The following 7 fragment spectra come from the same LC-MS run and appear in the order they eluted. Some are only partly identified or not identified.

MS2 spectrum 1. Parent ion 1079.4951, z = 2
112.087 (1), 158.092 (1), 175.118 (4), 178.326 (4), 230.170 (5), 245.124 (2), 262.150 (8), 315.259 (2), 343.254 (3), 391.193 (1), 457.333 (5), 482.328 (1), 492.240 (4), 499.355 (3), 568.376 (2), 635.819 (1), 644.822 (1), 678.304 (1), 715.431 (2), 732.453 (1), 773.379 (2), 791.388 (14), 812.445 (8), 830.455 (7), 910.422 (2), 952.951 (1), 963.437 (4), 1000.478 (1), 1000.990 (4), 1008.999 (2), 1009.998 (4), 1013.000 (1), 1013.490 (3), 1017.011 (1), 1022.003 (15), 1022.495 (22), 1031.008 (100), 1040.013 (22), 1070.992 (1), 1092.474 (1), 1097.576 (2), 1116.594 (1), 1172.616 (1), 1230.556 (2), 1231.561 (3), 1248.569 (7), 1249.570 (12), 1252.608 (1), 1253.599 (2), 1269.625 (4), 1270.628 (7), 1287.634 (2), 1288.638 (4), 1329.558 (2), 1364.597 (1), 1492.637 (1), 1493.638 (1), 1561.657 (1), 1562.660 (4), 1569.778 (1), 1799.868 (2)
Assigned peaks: 175.118 y1, 262.150 y2, 391.193 y3, 343.254 b1, 499.355 b2, 715.431 b4, 830.455 b5, 1172.616 b9, 1287.634 b10, 158.092 y1-NH3, 245.124 y2-NH3, 773.379 y7-H3PO4, 1230.556 y12-H3PO4, 1561.657 y15-H3PO4, 482.328 b2-NH3, 568.376 b3-H2O, 812.445 b5-H2O, 1097.576 b8-H2O, 1269.625 b10-H2O, 315.259 a1, 112.087 immonium R-NH3, 230.170 intact tag, 1231.561 y12-H3PO4 13C, 1288.638 b10 13C
Plausible peptides:
- [TMT6plex]-LRSEDGVEGDLGET[Phospho]Q[Deamidated]SR, 0.90
Modifications: a TMT 6/10/11-plex tag on the N-terminus, phosphorylation on T14 and deamidation on Q15 | Taxon: Mus musculus | Neutral mass: 2156.976 Da | Stretches of unproven order: S3-E4, G6-G9, L11-T14

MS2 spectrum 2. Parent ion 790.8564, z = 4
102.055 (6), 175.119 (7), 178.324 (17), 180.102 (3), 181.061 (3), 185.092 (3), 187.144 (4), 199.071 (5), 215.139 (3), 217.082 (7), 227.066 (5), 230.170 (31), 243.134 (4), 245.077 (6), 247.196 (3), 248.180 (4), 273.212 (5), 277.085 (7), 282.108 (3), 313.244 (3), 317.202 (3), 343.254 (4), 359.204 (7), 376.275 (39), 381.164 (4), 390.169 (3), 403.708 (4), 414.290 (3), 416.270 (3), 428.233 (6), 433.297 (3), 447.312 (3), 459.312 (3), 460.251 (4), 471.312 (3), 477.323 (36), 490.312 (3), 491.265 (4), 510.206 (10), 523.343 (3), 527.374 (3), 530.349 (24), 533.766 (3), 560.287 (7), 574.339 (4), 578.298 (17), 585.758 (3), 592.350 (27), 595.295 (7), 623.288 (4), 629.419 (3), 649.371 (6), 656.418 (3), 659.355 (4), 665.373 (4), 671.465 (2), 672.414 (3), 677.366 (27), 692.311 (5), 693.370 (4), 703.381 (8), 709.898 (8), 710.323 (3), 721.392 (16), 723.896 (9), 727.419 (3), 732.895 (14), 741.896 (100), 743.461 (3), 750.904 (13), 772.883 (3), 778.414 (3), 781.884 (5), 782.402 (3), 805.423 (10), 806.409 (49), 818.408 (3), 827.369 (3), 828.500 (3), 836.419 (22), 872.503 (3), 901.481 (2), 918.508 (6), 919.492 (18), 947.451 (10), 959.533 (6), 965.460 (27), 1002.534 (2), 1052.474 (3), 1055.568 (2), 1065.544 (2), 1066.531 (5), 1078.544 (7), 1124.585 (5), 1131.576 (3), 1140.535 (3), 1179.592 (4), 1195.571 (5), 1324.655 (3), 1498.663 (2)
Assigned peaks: 376.275 y1, 477.323 y2, 592.350 y3, 721.392 y4, 836.419 y5, 965.460 y6, 1078.544 y7, 1179.592 y8, 317.202 b1, 491.265 b3, 578.298 b4, 677.366 b5, 806.409 b6, 919.492 b7, 1066.531 b8, 1195.571 b9, 459.312 y2-H2O, 574.339 y3-H2O, 703.381 y4-H2O, 818.408 y5-H2O, 947.451 y6-H2O, 560.287 b4-H2O, 659.355 b5-H2O, 901.481 b7-H2O, 1002.534 b8-CH4SO, 1131.576 b9-CH4SO, 649.371 a5, 778.414 a6, 187.144 TI-CO internal, 199.071 SE-H2O internal, 215.139 TI internal, 217.082 SE internal, 227.066 ED-H2O internal, 243.134 Q[Deamidated]L internal, 245.077 ED internal, 277.085 M[Oxidation]E internal, 390.169 Q[Deamidated]LM[Oxidation] internal, 102.055 immonium E, 230.170 intact tag
Plausible peptides:
- [TMT6plex]-SSSSVQ[Deamidated]LM[Oxidation]ES[Phospho]SESTNTTIEDEDTK[TMT6plex], 0.90
Modifications: a TMT 6/10/11-plex tag on the N-terminus, deamidation on Q6, oxidation on M8, phosphorylation on S10 and a TMT 6/10/11-plex tag on K24 | Taxon: Mus musculus | Neutral mass: 3159.396 Da | Stretches of unproven order: S10-T16

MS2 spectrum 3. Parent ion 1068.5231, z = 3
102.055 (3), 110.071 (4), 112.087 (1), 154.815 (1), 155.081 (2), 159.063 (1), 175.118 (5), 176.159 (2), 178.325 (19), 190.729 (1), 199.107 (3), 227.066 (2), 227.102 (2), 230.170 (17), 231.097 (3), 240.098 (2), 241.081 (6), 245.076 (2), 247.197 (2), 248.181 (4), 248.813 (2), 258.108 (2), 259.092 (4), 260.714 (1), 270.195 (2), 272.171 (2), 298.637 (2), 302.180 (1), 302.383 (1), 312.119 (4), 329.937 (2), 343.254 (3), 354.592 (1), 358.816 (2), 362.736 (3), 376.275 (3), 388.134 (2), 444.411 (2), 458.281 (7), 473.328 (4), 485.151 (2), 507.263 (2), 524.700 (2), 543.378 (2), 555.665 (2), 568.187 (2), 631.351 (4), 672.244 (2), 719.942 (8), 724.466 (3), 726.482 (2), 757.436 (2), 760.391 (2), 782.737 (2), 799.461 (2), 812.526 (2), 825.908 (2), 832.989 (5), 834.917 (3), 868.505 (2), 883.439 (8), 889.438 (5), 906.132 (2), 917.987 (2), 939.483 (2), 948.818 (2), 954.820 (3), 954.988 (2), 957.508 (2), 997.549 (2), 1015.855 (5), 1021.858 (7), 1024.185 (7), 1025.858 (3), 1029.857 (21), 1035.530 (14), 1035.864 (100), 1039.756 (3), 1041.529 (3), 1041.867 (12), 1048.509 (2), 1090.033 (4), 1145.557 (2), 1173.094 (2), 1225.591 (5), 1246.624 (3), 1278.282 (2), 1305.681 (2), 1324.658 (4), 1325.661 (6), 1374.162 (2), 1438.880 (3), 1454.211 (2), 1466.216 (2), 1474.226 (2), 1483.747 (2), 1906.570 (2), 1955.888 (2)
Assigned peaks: 175.118 y1, 631.351 y5, 760.391 y6, 889.438 y7, 1225.591 y11, 1324.658 y12, 954.988 y17^2+, 343.254 b1, 458.281 b2, 799.461 b5, 1173.094 b20-H3PO4^2+, 1035.530 prec-H3PO4^3+, 102.055 immonium E, 110.071 immonium H, 112.087 immonium R-NH3, 230.170 intact tag, 1035.864 prec-H3PO4^3+ 13C, 1325.661 y12 13C
Plausible peptides:
- [TMT6plex]-LDNARQS[Phospho]AERNSNLVGAAHEELQQSR with an M+1 precursor, 0.50
- [TMT6plex]-LDNARQSAERNS[Phospho]NLVGAAHEELQQSR with an M+1 precursor, 0.25
Neutral mass: 3202.547 Da (M+1 peak)

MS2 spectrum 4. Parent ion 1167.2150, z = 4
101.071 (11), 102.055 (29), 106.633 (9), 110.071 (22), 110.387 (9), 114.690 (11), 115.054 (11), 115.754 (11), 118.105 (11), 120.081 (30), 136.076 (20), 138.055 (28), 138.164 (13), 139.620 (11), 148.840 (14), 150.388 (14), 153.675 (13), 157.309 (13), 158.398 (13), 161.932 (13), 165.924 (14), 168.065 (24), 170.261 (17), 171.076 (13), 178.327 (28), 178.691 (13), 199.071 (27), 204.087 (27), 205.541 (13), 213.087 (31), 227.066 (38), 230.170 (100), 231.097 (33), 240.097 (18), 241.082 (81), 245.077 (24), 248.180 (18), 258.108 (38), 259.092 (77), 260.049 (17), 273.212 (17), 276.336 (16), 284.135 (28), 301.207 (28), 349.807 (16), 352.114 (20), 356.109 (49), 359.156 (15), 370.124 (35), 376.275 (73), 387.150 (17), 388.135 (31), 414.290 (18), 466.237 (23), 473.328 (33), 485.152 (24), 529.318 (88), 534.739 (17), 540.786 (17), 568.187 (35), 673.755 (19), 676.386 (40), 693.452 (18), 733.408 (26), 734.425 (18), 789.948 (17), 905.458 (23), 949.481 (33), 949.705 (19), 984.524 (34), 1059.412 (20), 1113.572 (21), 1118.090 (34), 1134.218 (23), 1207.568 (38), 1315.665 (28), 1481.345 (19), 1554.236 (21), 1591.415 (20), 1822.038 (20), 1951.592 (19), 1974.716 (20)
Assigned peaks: 284.135 y2, 301.207 b1, 414.290 b2, 529.318 b3, 676.386 b4, 733.408 b5, 949.481 b7, 1207.568 b9, 273.212 a1, 101.071 immonium Q, 102.055 immonium E, 110.071 immonium H, 120.081 immonium F, 230.170 intact tag
Plausible peptides:
- [TMT6plex]-AIDFGTDEEEEEEEFTEEEADEEEGVT[Phospho]T[Phospho]EGK[TMT6plex]EEHQ with an M+2 precursor, 0.30
- [TMT6plex]-AIDFGTDEEEEEEEFT[Phospho]EEEADEEEGVTT[Phospho]EGK[TMT6plex]EEHQ with an M+2 precursor, 0.15
- [TMT6plex]-AIDFGTDEEEEEEEFT[Phospho]EEEADEEEGVT[Phospho]TEGK[TMT6plex]EEHQ with an M+2 precursor, 0.15
Neutral mass: 4664.831 Da (M+2 peak)

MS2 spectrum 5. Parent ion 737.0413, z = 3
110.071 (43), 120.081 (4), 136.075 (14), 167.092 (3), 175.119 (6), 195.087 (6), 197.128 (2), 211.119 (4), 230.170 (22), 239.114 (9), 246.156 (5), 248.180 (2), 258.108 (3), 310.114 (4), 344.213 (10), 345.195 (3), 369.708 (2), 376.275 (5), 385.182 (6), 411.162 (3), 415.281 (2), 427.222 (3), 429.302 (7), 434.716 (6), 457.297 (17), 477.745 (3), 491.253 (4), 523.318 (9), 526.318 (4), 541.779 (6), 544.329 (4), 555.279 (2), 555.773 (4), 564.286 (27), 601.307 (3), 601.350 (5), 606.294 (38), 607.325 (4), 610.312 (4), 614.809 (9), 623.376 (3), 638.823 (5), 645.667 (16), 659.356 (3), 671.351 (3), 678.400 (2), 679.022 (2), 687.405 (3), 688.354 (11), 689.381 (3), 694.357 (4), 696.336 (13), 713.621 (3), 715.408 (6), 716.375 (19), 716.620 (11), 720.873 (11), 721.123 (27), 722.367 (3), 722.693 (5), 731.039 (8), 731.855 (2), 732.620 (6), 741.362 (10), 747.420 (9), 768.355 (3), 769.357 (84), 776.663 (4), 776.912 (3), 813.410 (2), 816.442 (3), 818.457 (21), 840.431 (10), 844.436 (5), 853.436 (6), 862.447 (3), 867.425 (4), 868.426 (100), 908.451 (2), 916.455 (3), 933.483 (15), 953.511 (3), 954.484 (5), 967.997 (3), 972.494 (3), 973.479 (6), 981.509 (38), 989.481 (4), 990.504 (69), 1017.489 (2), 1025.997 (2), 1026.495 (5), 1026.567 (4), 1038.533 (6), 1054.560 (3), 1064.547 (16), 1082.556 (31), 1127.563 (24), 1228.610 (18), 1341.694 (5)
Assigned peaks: nothing assigned
Plausible peptides: no reliable match
Neutral mass: 2208.102 Da

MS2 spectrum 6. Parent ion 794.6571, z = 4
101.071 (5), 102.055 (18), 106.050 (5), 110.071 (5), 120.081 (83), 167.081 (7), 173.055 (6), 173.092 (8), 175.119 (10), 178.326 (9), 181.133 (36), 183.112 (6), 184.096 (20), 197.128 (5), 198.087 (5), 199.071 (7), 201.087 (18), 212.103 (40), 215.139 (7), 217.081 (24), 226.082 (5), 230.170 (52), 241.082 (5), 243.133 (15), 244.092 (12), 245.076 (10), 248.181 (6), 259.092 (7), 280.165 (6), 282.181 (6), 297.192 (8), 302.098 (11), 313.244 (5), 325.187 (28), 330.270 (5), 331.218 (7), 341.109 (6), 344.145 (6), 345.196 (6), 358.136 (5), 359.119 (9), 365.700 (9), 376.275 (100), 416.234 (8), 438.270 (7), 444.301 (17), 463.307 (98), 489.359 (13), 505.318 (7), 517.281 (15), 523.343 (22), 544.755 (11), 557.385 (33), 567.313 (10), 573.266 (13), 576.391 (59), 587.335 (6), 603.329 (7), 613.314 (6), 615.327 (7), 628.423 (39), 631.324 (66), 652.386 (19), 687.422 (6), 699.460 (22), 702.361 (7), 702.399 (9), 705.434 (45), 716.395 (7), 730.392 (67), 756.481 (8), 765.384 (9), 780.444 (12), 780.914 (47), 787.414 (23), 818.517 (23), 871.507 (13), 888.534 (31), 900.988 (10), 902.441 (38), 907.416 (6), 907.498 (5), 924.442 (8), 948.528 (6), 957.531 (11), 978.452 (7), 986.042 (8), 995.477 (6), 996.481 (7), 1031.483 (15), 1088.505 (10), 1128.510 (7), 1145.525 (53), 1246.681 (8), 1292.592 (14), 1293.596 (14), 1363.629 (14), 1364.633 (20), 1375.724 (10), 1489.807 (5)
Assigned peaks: 376.275 y1, 489.359 y2, 576.391 y3, 705.434 y4, 818.517 y5, 1246.681 y9, 1375.724 y10, 345.196 b1, 416.234 b2, 517.281 b3, 631.324 b4, 730.392 b5, 787.414 b6, 902.441 b7, 1031.483 b8, 1088.505 b9, 1145.525 b10, 1292.592 b11, 1363.629 b12, 687.422 y4-H2O, 615.327 y9-NH3^2+, 613.314 b4-H2O, 603.329 a4, 702.399 a5, 173.055 GD internal, 173.092 AT internal, 199.071 ES-H2O internal, 201.087 EA internal, 212.103 PN internal, 215.139 LE-CO internal, 217.081 ES internal, 226.082 EN-H2O internal, 243.133 LE internal, 244.092 EN internal, 245.076 DE internal, 302.098 GDE internal, 325.187 PNI internal, 358.136 ENN internal, 359.119 GDEG internal, 438.270 PNIL internal, 567.313 PNILE internal, 102.055 immonium E, 120.081 immonium F, 230.170 intact tag, 1293.596 b11 13C, 1364.633 b12 13C
Plausible peptides:
- [TMT6plex]-DATNVGDEGGFAPNILENNEALESLK[TMT6plex], 0.75
Neutral mass: 3174.599 Da

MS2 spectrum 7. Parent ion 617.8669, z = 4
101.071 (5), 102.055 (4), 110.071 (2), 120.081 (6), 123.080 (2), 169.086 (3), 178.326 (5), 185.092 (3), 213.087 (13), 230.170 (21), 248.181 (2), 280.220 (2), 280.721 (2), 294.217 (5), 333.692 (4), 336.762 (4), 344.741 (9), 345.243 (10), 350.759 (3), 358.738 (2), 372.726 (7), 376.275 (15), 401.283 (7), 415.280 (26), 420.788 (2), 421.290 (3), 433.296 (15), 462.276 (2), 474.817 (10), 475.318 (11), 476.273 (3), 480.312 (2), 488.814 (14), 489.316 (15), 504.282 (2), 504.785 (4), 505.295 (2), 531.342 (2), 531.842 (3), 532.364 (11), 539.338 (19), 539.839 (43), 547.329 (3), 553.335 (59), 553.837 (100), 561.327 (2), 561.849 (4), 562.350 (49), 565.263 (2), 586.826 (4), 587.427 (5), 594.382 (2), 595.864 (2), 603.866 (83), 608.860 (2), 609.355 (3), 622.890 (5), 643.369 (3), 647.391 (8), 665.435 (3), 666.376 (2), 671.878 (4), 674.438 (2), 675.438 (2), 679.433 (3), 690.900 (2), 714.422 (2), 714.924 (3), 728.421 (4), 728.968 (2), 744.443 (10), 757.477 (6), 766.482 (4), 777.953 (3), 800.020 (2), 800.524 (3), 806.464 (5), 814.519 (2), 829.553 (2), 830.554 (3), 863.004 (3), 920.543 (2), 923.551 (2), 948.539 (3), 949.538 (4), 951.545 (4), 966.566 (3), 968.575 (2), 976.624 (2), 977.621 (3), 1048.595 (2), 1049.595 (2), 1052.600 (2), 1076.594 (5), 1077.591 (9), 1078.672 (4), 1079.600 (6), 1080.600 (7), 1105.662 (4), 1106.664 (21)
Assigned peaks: 376.275 y1, 433.296 y2, 532.364 y3, 647.391 y4, 744.443 y5, 372.726 y5^2+, 586.826 b6^2+, 643.369 b7^2+, 671.878 b8^2+, 728.421 b9^2+, 777.953 b10^2+, 806.464 b11^2+, 863.004 b12^2+, 594.382 b7-H3PO4^2+, 622.890 b8-H3PO4^2+, 679.433 b9-H3PO4^2+, 728.968 b10-H3PO4^2+, 757.477 b11-H3PO4^2+, 120.081 immonium F, 230.170 intact tag
Plausible peptides:
- [TMT6plex]-FGT[Phospho]SLK[TMT6plex]IGIVGLPN[Deamidated]VGK[TMT6plex], 0.90
Modifications: a TMT 6/10/11-plex tag on the N-terminus, phosphorylation on T3, a TMT 6/10/11-plex tag on K6, deamidation on N14 and a TMT 6/10/11-plex tag on K17 | Taxon: Mus musculus | Neutral mass: 2467.438 Da | Stretches of unproven order: F1-K6

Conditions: Taxon: Mus musculus. Experimental condition: strain: C57BL/6J; material: quadriceps muscle; extract: TiO2 phosphopeptide enrichment (acetyl-lysine flow-through); sex: female; mixed groups: young, aged, aged + Corylin, pooled reference. The protein sample was treated with trypsin for digestion. The instrument was Orbitrap Fusion Lumos.